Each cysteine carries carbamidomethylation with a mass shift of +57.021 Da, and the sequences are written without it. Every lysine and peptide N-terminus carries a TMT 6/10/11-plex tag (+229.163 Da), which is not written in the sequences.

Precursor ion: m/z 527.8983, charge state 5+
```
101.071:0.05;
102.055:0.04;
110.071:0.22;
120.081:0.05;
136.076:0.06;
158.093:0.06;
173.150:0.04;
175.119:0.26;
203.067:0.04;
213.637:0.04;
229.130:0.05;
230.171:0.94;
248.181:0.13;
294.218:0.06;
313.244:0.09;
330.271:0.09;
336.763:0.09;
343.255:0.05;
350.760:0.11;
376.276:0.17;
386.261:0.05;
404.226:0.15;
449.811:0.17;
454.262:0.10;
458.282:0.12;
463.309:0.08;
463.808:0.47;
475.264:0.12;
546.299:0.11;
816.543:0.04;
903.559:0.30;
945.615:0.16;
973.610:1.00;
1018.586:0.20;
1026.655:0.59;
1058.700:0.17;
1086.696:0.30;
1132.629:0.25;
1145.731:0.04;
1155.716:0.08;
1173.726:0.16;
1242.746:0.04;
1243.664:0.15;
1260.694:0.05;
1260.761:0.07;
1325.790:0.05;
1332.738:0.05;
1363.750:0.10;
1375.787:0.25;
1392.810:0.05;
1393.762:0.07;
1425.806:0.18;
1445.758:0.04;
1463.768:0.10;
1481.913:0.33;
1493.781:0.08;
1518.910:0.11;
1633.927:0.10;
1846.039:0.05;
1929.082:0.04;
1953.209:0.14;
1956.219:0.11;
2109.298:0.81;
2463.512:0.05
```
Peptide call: LDSAKLSSDQNDKAASAAR
Posterior probability: 0.99
Error: +0.2 ppm
Cleavages seen: 14 of 18
Protein: Lamin-B2 (LMNB2, Q03252)
Organism: Homo sapiens
Neutral mass: 2634.455 Da
Order not fixed by the main ion series: S3-K5, S16-A18
Matched peaks:
y1 +R: 175.119
y4 +SAA: 404.226
y5 +A: 475.264
y6 +A: 546.299
y7 +K: 903.559
y8 +D: 1018.586
y9 +N: 1132.629
y10 +Q: 1260.694
b1 +L: 343.255
b2 +D: 458.282
b5 +SAK: 973.610
b6 +L: 1086.696
b7 +S: 1173.726
b8 +S: 1260.761
b9 +D: 1375.787
y1-NH3: 158.093
y2-NH3: 229.130
y10-NH3: 1243.664
b7-H2O: 1155.716
b8-H2O: 1242.746
a5: 945.615
a6: 1058.700
a7: 1145.731
imm. Q: 101.071
tag ion: 230.171

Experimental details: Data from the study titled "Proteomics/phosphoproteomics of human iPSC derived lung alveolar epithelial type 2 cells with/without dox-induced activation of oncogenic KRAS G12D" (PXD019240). Organism(s): Homo sapiens. The sample: strain: iPSC line with NKX2-1 GFP and SFTPC tdTomato reporters; material: iPSC-derived alveolar epithelial type 2 cells; genotype: doxycycline-inducible KRAS G12D in AAVS1; extract: whole proteome; tmt mix: doxycycline vs vehicle. Proteins were digested with trypsin. Analysis was carried out on Q Exactive HF-X. The software merged each recognised isotope cluster into one peak at charge 1.